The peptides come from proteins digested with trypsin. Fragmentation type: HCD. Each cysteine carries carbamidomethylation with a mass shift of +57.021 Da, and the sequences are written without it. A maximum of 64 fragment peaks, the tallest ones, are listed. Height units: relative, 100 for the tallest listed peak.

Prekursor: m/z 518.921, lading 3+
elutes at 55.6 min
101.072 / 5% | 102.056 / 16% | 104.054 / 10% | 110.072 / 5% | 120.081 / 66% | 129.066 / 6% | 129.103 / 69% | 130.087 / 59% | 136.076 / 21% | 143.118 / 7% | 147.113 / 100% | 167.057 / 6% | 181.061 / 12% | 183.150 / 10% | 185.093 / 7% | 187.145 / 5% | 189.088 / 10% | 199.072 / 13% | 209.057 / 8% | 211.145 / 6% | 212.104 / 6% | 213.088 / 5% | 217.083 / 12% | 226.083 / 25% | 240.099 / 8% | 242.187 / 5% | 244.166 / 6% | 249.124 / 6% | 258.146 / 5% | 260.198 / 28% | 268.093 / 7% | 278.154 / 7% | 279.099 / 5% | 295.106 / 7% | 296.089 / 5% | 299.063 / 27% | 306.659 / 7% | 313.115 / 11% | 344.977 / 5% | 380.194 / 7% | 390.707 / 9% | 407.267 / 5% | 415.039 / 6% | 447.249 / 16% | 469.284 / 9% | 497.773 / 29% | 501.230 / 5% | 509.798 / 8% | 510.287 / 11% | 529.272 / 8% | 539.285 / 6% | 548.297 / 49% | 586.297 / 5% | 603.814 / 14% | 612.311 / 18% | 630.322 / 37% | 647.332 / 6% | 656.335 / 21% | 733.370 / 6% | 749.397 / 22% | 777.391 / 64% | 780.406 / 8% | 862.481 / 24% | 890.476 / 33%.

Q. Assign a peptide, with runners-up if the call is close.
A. ENSETTLTRSASMK (almost certain, 99%)

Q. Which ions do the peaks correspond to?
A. a_1+ at 102.056, M immonium at 104.054, y_1-H2O+ at 129.103, y_1-NH3+ at 130.087, y_1+ at 147.113, b_2-H2O+ at 226.083, y_2+ at 278.154, b_3-H2O+ at 313.115, y_7++ at 390.707, y_8++ at 447.249, y_9++ at 497.773, y_10++ at 548.297, y_11-H2O++ at 603.814, y_12-H2O++ at 647.332, y_12++ at 656.335, y_7+ at 780.406